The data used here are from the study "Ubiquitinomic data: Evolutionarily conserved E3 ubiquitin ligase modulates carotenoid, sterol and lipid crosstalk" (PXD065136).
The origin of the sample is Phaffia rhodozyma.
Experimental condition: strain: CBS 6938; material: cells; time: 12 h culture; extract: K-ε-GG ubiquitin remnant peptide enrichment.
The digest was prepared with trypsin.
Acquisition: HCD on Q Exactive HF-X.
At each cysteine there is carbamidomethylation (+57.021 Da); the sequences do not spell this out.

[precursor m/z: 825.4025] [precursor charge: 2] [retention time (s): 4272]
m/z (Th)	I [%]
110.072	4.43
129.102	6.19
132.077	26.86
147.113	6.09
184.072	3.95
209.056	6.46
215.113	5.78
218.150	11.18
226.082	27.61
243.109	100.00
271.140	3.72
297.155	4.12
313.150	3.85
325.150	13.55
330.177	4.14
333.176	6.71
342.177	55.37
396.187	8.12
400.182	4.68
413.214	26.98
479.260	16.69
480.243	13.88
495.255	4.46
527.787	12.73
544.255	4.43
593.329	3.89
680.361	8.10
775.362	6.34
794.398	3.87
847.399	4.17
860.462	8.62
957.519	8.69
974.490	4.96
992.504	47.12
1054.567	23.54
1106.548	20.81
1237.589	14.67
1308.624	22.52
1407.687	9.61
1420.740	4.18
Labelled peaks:
* 147.113 = y1 +K
* 218.150 = y2 +A
* 333.176 = y3 +D
* 480.243 = y4 +F
* 593.329 = y5 +I
* 680.361 = y6 +S
* 794.398 = y7 +N
* 992.504 = y9 +PT
* 1106.548 = y10 +N
* 1237.589 = y11 +M
* 1308.624 = y12 +A
* 1407.687 = y13 +V
* 243.109 = b2 +NQ
* 342.177 = b3 +V
* 413.214 = b4 +A
* 544.255 = b5 +M
* 129.102 = y1-H2O
* 974.490 = y9-H2O
* 226.082 = b2-NH3
* 325.150 = b3-NH3
* 396.187 = b4-NH3
* 215.113 = a2
* 313.150 = internal NPT
* 400.182 = internal PTNS
Call: NQVAMNPTNSIFDAK (0.99)
Modified residues: none
Calculated monoisotopic mass: 1648.7879 Da
Protein match: Transcriptional coregulator SSA1 (A0A0F7SQV1)
Species: Phaffia rhodozyma
Order taken from the database: N1-Q2, P7-T8